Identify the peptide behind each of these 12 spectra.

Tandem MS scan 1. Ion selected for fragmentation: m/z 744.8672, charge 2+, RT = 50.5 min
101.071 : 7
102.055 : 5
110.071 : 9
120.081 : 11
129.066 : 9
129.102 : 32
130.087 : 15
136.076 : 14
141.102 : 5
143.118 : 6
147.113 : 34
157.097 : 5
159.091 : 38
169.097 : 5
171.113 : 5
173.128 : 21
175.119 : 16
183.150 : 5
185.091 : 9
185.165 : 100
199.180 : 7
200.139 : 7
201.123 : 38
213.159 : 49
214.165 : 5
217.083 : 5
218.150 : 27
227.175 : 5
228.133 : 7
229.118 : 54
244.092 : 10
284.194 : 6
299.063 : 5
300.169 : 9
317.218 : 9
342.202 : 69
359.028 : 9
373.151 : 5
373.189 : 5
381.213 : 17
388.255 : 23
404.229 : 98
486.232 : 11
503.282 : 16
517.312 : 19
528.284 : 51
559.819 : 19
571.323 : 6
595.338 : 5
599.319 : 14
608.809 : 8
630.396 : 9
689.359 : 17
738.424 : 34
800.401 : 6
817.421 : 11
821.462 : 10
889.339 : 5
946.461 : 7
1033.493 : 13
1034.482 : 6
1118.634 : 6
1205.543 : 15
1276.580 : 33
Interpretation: LVAGDSEQWDAGIK (firm, 99%)
Measured neutral mass: 1487.720 Da; Residues whose order the peaks leave open: L1-V2, G4-D5, G12-I13
Peak identities:
ion	m/z
imm(Q)	101.071
imm(E)	102.055
y1-H2O	129.102
y1-NH3	130.087
y1	147.113
imm(W)	159.091
a2	185.165
b2	213.159
b2 isotope	214.165
internal-VAG	228.133
internal-AGD	244.092
b3	284.194
y3	317.218
internal-WDA	373.151
y4	388.255
y5	503.282
y6	689.359
y7	817.421
y8	946.461
y9	1033.493
y11	1205.543
y12	1276.580

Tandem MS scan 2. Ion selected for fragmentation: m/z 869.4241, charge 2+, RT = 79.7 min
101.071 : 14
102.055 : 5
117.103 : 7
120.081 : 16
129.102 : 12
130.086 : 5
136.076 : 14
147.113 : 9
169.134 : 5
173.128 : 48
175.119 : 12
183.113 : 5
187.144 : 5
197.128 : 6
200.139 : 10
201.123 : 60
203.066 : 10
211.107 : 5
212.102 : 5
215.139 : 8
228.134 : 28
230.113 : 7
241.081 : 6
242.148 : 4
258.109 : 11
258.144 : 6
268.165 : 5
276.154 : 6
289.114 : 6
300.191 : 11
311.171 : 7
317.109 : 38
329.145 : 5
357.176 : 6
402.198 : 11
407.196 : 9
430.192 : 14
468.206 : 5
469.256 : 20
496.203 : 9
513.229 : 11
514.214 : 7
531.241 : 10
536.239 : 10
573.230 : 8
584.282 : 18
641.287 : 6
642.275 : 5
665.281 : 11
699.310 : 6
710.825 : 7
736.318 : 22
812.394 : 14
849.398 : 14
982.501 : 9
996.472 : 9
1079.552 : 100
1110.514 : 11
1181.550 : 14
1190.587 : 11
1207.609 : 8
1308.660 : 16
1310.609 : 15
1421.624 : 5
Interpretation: SDNLTQPGIIDDFFR (firm, 99%)
From protein: Activated Cdc42 kinase Ack (Ack, Q9VZI2); Measured neutral mass: 1736.834 Da; Residues whose order the peaks leave open: S1-D2, G8-I9
Peak identities:
ion	m/z
imm(Q)	101.071
imm(F)	120.081
y1	175.119
internal-LT-CO	187.144
internal-LT-H2O	197.128
internal-NL-CO	200.139
b2	203.066
internal-TQ-H2O	212.102
internal-LT	215.139
internal-NL	228.134
internal-TQ	230.113
internal-PGI	268.165
a3	289.114
b3	317.109
a4	402.198
b4	430.192
y3	469.256
b5-H2O	513.229
b5-NH3	514.214
b5	531.241
y4	584.282
b6-H2O	641.287
b6-NH3	642.275
y5	699.310
y6	812.394
y8	982.501
y9	1079.552
y10-NH3	1190.587
y10	1207.609
y11	1308.660

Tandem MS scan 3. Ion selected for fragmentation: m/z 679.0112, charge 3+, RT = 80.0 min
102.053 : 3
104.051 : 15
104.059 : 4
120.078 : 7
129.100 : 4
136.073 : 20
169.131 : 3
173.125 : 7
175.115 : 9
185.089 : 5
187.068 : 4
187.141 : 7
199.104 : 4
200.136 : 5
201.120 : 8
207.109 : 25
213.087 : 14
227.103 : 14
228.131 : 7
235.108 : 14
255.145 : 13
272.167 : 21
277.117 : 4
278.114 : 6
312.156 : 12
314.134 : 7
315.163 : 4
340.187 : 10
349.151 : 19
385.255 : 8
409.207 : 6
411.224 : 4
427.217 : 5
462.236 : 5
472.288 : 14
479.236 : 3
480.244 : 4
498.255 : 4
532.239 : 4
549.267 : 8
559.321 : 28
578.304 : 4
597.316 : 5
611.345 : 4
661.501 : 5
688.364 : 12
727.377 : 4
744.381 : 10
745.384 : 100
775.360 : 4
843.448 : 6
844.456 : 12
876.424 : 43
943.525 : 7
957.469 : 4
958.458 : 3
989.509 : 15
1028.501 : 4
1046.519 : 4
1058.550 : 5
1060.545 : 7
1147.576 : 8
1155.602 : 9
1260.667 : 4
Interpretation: AYNLSPELSALMGESSLPR (firm, 99%)
From protein: LD45195p (Non2, Q9VZY0); Measured neutral mass: 2034.012 Da; Residues whose order the peaks leave open: A1-Y2, P6-E7, L17-R19
Peak identities:
ion	m/z
imm(M)	104.051
internal-PE	227.103
b2	235.108
y2-NH3	255.145
internal-YN	278.114
internal-SPE	314.134
internal-PEL	340.187
b3	349.151
y3	385.255
internal-LSPE	427.217
b4	462.236
y4	472.288
internal-PELSA	498.255
b5-NH3	532.239
b5	549.267
y5	559.321
internal-PELSAL	611.345
y6	688.364
y7-H2O	727.377
y7	745.384
b7	775.360
y8	876.424
b9-H2O	957.469
b9-NH3	958.458
y9	989.509
b10-H2O	1028.501
b10	1046.519
y10	1060.545
y11	1147.576
y12	1260.667

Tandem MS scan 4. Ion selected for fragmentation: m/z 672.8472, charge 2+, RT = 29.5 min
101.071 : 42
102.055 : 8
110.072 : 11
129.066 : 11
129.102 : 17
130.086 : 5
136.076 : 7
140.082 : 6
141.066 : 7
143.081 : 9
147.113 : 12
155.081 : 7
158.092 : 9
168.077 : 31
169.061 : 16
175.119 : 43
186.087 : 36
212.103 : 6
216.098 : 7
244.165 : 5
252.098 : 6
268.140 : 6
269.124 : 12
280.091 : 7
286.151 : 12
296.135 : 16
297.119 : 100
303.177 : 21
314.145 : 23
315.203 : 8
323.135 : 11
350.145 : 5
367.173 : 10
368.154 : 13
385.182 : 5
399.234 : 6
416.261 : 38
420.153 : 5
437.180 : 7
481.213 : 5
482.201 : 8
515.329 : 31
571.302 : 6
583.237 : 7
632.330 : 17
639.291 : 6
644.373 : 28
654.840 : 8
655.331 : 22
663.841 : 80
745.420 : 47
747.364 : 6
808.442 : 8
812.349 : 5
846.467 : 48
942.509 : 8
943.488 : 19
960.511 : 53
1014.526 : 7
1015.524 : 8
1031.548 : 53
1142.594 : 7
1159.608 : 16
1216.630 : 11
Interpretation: QGQANTTEVLQR (firm, 99%)
From protein: GH06923p (Reps, Q8MQS4); Measured neutral mass: 1343.680 Da; Residues whose order the peaks leave open: none
Peak identities:
ion	m/z
a1	101.071
imm(E)	102.055
a2	158.092
b2-H2O	168.077
b2-NH3	169.061
y1	175.119
b2	186.087
internal-NT	216.098
a3	286.151
b3-H2O	296.135
b3-NH3	297.119
y2	303.177
b3	314.145
b4-H2O	367.173
b4-NH3	368.154
b4	385.182
y3-NH3	399.234
y3	416.261
b5-H2O	481.213
b5-NH3	482.201
y4	515.329
y10-H2O(2+)	571.302
y5	644.373
parent-H2O(2+)	663.841
y6	745.420
b8-H2O	812.349
y7	846.467
y8-NH3	943.488
y8	960.511
y9-NH3	1014.526
y9-NH3 isotope	1015.524
y9	1031.548
y10	1159.608
y11	1216.630

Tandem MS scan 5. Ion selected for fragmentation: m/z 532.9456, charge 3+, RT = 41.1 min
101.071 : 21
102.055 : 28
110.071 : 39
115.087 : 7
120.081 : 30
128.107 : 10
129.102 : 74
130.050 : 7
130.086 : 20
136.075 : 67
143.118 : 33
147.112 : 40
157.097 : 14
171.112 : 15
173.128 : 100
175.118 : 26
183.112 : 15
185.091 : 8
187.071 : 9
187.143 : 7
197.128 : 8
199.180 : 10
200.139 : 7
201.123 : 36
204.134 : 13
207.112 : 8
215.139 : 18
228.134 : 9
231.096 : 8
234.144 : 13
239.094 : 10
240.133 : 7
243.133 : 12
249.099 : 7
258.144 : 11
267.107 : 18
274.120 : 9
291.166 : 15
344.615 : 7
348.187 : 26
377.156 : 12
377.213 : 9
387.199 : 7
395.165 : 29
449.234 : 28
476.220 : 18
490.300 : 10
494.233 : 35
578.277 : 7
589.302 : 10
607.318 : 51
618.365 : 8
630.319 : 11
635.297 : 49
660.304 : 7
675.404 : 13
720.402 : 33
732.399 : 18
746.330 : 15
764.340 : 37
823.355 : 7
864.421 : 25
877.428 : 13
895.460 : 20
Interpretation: EHQVLIIEGETGSGK (firm, 99%)
From protein: RNA helicase (l(2)37Cb, Q9VIZ3); Measured neutral mass: 1595.815 Da; Residues whose order the peaks leave open: E1-H2
Peak identities:
ion	m/z
imm(Q)	101.071
a1	102.055
imm(H)	110.071
y1-H2O	129.102
y1-NH3	130.086
y1	147.112
internal-EG	187.071
internal-QV-CO	200.139
y2	204.134
internal-IE-CO	215.139
internal-QV	228.134
internal-ET	231.096
internal-IE	243.133
b2-H2O	249.099
b2	267.107
y3	291.166
y4	348.187
b3-H2O	377.156
b3	395.165
y5	449.234
b4-H2O	476.220
b4	494.233
y6	578.277
b5-H2O	589.302
b5	607.318
y7	635.297
b6	720.402
y8-H2O	746.330
y8	764.340
y9	877.428

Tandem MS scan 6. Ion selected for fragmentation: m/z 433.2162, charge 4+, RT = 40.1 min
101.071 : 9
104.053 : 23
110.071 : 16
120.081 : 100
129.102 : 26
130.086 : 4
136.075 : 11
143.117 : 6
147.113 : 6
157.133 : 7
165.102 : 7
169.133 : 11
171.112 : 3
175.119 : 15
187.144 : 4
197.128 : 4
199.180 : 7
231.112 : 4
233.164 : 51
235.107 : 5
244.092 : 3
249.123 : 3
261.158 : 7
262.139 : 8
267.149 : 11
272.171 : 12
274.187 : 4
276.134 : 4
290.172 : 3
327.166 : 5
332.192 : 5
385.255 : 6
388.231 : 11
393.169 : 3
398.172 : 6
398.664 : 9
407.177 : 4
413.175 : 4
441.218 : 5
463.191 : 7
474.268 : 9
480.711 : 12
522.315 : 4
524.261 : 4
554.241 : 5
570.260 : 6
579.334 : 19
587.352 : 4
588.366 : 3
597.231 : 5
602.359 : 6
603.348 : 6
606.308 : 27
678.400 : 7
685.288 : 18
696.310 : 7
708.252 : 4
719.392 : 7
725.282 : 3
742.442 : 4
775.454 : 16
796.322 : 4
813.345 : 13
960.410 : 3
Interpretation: MQEHSDQVPVGHIPR (firm, 99%)
From protein: DNA replication licensing factor Mcm7 (Mcm7, Q9XYU0); Measured neutral mass: 1728.836 Da; Residues whose order the peaks leave open: M1-V8
Peak identities:
ion	m/z
imm(Q)	101.071
imm(M)	104.053
imm(H)	110.071
y1	175.119
y2	272.171
y5(2+)	290.172
y3	385.255
y7(2+)	388.231
y4	522.315
y5	579.334
y6	678.400
y7	775.454

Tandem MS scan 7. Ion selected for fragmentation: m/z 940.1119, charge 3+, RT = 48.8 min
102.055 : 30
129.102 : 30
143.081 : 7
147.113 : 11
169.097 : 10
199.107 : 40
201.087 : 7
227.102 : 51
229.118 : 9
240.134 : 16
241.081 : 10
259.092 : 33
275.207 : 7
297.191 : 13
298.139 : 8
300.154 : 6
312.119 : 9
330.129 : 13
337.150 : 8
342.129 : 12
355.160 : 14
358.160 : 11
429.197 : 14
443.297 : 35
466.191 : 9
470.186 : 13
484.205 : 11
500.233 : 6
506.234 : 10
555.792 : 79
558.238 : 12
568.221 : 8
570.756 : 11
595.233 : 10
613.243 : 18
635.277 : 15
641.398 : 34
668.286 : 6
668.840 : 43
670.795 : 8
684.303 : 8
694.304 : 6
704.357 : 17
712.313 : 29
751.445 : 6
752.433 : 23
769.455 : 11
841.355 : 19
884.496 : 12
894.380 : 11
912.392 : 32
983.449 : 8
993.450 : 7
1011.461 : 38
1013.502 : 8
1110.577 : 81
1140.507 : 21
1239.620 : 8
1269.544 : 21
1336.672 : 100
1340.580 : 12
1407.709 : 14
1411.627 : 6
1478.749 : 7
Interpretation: [-17.0265]-QKDEEVEAVEEAAAPEPEDQPTPAKK (firm, 99%)
Measured neutral mass: 2817.314 Da; Residues whose order the peaks leave open: Q1-K2, P17-D19, P21-T22, P23-A24
Peak identities:
ion	m/z
imm(E)	102.055
y1-H2O	129.102
internal-AA	143.081
y1	147.113
internal-AP	169.097
internal-PT	199.107
internal-EA	201.087
internal-PE	227.102
internal-EV	229.118
b2	240.134
internal-EE-H2O	241.081
internal-EE	259.092
y2	275.207
internal-PAK	297.191
internal-APE	298.139
internal-VEA	300.154
internal-EEA-H2O	312.119
internal-EEA	330.129
b3-H2O	337.150
internal-PED	342.129
b3	355.160
internal-EEV	358.160
internal-EVEA	429.197
y4	443.297
b4-H2O	466.191
internal-PEDQ	470.186
b4	484.205
b9(2+)	506.234
y10(2+)	555.792
internal-PEPED	568.221
b10(2+)	570.756
b5-H2O	595.233
b5	613.243
b11(2+)	635.277
y6	641.398
internal-PEDQPT	668.286
y12(2+)	668.840
b12(2+)	670.795
b6-H2O	694.304
y13(2+)	704.357
b6	712.313
y7-H2O	751.445
y7-NH3	752.433
y7	769.455
b7	841.355
b8-H2O	894.380
b8	912.392
b9-H2O	993.450
b9	1011.461
y10	1110.577
b10	1140.507
y11	1239.620
b11	1269.544
y12	1336.672
b12	1340.580
y13	1407.709
b13	1411.627
y14	1478.749

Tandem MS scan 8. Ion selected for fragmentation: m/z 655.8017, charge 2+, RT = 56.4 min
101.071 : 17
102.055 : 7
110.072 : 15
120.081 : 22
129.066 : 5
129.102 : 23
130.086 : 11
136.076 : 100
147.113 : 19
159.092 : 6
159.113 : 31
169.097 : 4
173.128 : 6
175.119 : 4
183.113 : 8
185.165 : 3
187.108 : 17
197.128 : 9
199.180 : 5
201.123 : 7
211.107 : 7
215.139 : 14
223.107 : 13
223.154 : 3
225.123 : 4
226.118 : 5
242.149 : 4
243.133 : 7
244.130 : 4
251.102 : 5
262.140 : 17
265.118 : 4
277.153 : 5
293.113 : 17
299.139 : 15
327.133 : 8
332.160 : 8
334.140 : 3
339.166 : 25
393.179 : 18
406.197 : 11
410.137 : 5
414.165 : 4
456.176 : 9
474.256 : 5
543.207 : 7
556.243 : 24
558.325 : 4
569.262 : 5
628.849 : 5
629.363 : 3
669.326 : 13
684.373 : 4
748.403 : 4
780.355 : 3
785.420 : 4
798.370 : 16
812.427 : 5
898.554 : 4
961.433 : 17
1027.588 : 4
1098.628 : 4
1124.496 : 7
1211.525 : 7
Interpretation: VSYYEIYMDK (firm, 99%)
Measured neutral mass: 1309.589 Da; Residues whose order the peaks leave open: none
Peak identities:
ion	m/z
imm(E)	102.055
y1-H2O	129.102
y1-NH3	130.086
imm(Y)	136.076
y1	147.113
a2	159.113
b2-H2O	169.097
b2	187.108
internal-EI-CO	215.139
internal-SY-CO	223.107
internal-EI-H2O	225.123
internal-EI	243.133
y2-H2O	244.130
internal-SY	251.102
y2	262.140
internal-YE-CO	265.118
internal-IY	277.153
internal-YE	293.113
internal-YY-CO	299.139
internal-YY	327.133
b3-H2O	332.160
y3	393.179
internal-YEI	406.197
internal-YMD	410.137
internal-SYY	414.165
internal-YYE	456.176
internal-SYYE	543.207
y4	556.243
internal-YYEI	569.262
y5	669.326
y6-H2O	780.355
y6	798.370
y7	961.433
y8	1124.496
y9	1211.525

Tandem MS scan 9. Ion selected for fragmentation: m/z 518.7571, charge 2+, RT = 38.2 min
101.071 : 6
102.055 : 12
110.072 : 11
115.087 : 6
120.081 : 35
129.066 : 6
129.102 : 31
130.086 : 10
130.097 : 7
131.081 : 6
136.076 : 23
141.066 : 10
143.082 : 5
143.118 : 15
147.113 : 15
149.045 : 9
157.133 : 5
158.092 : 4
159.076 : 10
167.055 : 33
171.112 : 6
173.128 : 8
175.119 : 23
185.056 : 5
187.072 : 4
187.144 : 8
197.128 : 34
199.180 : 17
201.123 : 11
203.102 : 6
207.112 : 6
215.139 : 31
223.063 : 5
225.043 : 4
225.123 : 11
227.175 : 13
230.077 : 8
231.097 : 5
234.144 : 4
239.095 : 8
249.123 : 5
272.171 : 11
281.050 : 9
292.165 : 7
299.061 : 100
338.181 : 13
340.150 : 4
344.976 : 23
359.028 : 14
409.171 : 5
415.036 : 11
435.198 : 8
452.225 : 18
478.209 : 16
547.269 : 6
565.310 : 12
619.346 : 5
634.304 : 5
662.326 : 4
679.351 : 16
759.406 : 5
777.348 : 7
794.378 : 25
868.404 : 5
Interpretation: ELDNLNYR (firm, 99%)
Measured neutral mass: 1035.500 Da; Residues whose order the peaks leave open: E1-L2
Peak identities:
ion	m/z
a1	102.055
imm(Y)	136.076
y1-NH3	158.092
y1	175.119
a2	215.139
b2-H2O	225.123
y2	338.181
b3-H2O	340.150
y3-NH3	435.198
y3	452.225
y4	565.310
y5-NH3	662.326
y5	679.351
y6-NH3	777.348
y6	794.378

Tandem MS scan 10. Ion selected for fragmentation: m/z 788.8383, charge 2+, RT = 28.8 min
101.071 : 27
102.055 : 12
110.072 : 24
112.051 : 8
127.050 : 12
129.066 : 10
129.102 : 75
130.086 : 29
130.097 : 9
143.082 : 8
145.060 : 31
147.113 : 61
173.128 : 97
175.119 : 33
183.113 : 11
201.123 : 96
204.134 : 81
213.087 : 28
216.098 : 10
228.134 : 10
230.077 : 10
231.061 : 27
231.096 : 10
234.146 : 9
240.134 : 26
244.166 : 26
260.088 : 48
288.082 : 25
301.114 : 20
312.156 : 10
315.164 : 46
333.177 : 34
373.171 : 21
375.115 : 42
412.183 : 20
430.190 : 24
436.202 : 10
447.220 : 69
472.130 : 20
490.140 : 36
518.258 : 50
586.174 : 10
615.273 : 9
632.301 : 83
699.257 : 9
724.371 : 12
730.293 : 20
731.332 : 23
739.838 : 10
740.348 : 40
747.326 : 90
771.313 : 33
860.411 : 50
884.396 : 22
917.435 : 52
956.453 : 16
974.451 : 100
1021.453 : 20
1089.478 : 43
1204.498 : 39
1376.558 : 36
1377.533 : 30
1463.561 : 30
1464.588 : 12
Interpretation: ISGDDDGGLDNANEGK (firm, 99%)
From protein: Insulator binding factor 1, isoform A (Ibf1, Q9VHG5); Measured neutral mass: 1575.662 Da; Residues whose order the peaks leave open: I1-S2, G3-D4
Peak identities:
ion	m/z
imm(E)	102.055
internal-SG-H2O	127.050
y1-H2O	129.102
y1-NH3	130.086
internal-SG	145.060
y1	147.113
a2	173.128
b2-H2O	183.113
b2	201.123
y2	204.134
internal-GGL	228.134
internal-DN	230.077
internal-DD	231.061
b3-H2O	240.134
internal-SGD	260.088
internal-GDD	288.082
internal-DNA	301.114
y3-H2O	315.164
y3	333.177
b4	373.171
internal-SGDD	375.115
y4-NH3	430.190
y4	447.220
y5	518.258
y6-NH3	615.273
y6	632.301
b8-H2O	699.257
y7-NH3	730.293
y7	747.326
y8	860.411
y9	917.435
y10	974.451
y11	1089.478
y12	1204.498
y14	1376.558

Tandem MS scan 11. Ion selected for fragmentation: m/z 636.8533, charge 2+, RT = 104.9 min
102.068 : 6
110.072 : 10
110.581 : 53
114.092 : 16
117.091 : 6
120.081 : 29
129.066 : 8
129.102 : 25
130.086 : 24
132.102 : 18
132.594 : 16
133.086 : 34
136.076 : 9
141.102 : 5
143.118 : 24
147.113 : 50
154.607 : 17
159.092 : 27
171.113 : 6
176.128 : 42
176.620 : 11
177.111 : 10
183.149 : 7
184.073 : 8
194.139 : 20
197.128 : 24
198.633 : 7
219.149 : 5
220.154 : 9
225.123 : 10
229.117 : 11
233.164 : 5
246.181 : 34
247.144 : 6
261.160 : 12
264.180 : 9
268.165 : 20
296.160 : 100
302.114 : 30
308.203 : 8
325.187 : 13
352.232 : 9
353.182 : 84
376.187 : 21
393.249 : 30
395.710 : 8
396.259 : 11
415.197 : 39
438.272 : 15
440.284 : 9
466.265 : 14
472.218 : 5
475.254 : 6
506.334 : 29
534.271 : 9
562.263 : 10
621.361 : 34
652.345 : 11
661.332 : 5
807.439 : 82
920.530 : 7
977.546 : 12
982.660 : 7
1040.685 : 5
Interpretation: [-17.0265]-QLAGLWDLFVK (firm, 99%)
Measured neutral mass: 1271.692 Da; Residues whose order the peaks leave open: Q1-L2
Peak identities:
ion	m/z
imm(F)	120.081
internal-AG	129.066
y1-H2O	129.102
y1-NH3	130.086
internal-GL-CO	143.118
y1	147.113
imm(W)	159.092
internal-GL	171.113
a2	197.128
internal-FV-CO	219.149
b2	225.123
internal-DL	229.117
internal-LF-CO	233.164
y2	246.181
internal-FV	247.144
internal-LF	261.160
a3	268.165
b3	296.160
internal-WD	302.114
a4	325.187
b4	353.182
internal-DLF	376.187
y3	393.249
y6-NH3(2+)	395.710
internal-LWD	415.197
a5	438.272
b5	466.265
internal-GLWD	472.218
internal-DLFV	475.254
y4	506.334
internal-WDLF	562.263
y5	621.361
b6	652.345
y6	807.439
y7	920.530
y8	977.546

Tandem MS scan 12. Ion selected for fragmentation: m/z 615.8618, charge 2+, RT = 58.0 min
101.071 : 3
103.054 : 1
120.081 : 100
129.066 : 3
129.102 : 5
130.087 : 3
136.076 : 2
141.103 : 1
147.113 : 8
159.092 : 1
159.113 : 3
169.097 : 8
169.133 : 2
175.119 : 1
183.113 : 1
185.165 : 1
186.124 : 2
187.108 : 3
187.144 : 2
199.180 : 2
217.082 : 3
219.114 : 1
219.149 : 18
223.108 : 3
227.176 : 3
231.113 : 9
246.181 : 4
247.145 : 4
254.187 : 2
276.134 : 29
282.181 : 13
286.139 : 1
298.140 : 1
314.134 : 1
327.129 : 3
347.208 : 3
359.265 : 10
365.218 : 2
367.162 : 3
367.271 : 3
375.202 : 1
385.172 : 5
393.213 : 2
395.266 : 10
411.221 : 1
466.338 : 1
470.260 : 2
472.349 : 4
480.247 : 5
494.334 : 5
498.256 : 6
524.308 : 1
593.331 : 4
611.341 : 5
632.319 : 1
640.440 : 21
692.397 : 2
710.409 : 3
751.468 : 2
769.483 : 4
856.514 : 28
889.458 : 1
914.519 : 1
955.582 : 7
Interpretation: GAFVSEPAILVK (good, 90%)
Measured neutral mass: 1229.709 Da; Residues whose order the peaks leave open: G1-A2, P7-A8
Peak identities:
ion	m/z
a2	101.071
imm(F)	120.081
b2	129.066
y1-H2O	129.102
y1-NH3	130.087
internal-PA-CO	141.103
y1	147.113
internal-VS-CO	159.113
internal-PA	169.097
internal-VS	187.108
internal-IL-CO	199.180
internal-SE	217.082
internal-AF	219.114
internal-FV-CO	219.149
internal-IL	227.176
y2	246.181
internal-FV	247.145
b3	276.134
internal-PAI	282.181
internal-EPA	298.140
internal-SEP	314.134
a4	347.208
y3	359.265
b4	375.202
internal-SEPA	385.172
internal-PAIL	395.266
internal-EPAI	411.221
y4	472.349
internal-PAILV	494.334
y6	640.440
y7-H2O	751.468
y7	769.483
y8	856.514
y9	955.582

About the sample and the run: organism=Drosophila melanogaster. Proteolysis: trypsin. The peptide ions were fragmented by HCD; the mass spectrometer was Q Exactive.